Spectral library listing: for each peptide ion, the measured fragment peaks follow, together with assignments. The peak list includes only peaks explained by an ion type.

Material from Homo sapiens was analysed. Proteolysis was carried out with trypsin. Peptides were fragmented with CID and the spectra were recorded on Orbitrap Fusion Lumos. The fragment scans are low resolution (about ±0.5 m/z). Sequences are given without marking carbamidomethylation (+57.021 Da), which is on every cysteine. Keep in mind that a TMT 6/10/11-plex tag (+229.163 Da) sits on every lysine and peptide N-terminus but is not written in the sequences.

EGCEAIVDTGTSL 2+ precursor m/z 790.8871
m/z 460.23 intensiteit 0.08 [y5-H2O]
m/z 478.26 intensiteit 0.10 [y5]
m/z 575.21 intensiteit 0.16 [y6-H2O]
m/z 593.19 intensiteit 0.45 [y6]
m/z 594.23 intensiteit 0.07 [y6 13C]
m/z 674.23 intensiteit 0.09 [y7-H2O]
m/z 675.10 intensiteit 0.02 [y7-H2O 13C]
m/z 692.28 intensiteit 0.43 [y7]
m/z 693.34 intensiteit 0.07 [y7 13C]
m/z 776.25 intensiteit 0.12 [b5]
m/z 781.95 intensiteit 0.53 [precursor-H2O^2]
m/z 889.48 intensiteit 0.71 [b6]
m/z 988.67 intensiteit 1.00 [b7]
m/z 1103.71 intensiteit 0.30 [b8]
m/z 1204.58 intensiteit 0.21 [b9]
m/z 1205.65 intensiteit 0.05 [b9 13C]
m/z 1261.75 intensiteit 0.08 [b10]
Probability: 99%

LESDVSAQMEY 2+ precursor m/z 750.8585
m/z 293.14 intensiteit 0.13 [y2-H2O]
m/z 311.17 intensiteit 0.08 [y2]
m/z 442.16 intensiteit 0.23 [y3]
m/z 443.15 intensiteit 0.04 [y3 13C]
m/z 472.24 intensiteit 0.04 [b2]
m/z 552.17 intensiteit 0.05 [y4-H2O]
m/z 570.16 intensiteit 0.22 [y4]
m/z 571.18 intensiteit 0.04 [y4 13C]
m/z 641.39 intensiteit 0.10 [y5]
m/z 646.27 intensiteit 0.05 [a4]
m/z 674.36 intensiteit 0.12 [b4]
m/z 710.38 intensiteit 0.07 [y6-H2O]
m/z 728.20 intensiteit 0.35 [y6]
m/z 729.20 intensiteit 0.14 [y6 13C]
m/z 741.96 intensiteit 0.13 [precursor-H2O^2]
m/z 773.40 intensiteit 0.74 [b5]
m/z 774.33 intensiteit 0.13 [b5 13C]
m/z 842.47 intensiteit 0.04 [b6-H2O]
m/z 860.45 intensiteit 0.29 [b6]
m/z 861.47 intensiteit 0.03 [b6 13C]
m/z 913.45 intensiteit 0.04 [b7-H2O]
m/z 931.52 intensiteit 0.68 [b7]
m/z 1059.71 intensiteit 1.00 [b8]
Probability: 99%